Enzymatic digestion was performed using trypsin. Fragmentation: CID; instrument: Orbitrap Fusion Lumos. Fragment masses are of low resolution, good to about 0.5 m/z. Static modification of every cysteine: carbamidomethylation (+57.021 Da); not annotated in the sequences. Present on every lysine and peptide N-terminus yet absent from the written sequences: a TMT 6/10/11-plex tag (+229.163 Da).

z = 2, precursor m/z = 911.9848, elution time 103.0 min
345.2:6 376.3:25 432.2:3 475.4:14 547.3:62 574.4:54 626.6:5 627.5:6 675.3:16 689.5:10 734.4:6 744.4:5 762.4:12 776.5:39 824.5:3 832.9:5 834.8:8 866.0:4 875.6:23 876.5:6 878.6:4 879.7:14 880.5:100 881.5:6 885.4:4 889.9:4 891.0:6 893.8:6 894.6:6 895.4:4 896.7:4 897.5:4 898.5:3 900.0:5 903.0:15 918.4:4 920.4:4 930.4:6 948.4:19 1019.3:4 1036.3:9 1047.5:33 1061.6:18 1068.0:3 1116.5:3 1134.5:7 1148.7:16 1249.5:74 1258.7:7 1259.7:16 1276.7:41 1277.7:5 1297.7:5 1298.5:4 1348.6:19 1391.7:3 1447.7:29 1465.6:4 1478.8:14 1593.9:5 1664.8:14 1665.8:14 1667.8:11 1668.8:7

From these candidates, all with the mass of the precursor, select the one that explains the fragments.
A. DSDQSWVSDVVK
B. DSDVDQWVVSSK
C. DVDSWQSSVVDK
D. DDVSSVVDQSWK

A
For the b and y ions, the match counts are 22 for A, 8 for B, 9 for C and 5 for D.

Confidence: confident, 99%
Fragment matches:
mz,ion
376.3,y1
475.4,y2
574.4,y3
689.5,y4
776.5,y5
875.6,y6
1061.6,y7
1148.7,y8
1276.7,y9
1391.7,y10
1478.8,y11
345.2,b1
432.2,b2
547.3,b3
675.3,b4
762.4,b5
948.4,b6
1047.5,b7
1134.5,b8
1249.5,b9
1348.6,b10
1447.7,b11
1258.7,y9-H2O
1259.7,y9-NH3
744.4,b5-H2O
930.4,b6-H2O
1116.5,b8-H2O
734.4,a5
920.4,a6
903.0,p-H2O++
876.5,y6 M+1
1277.7,y9 M+1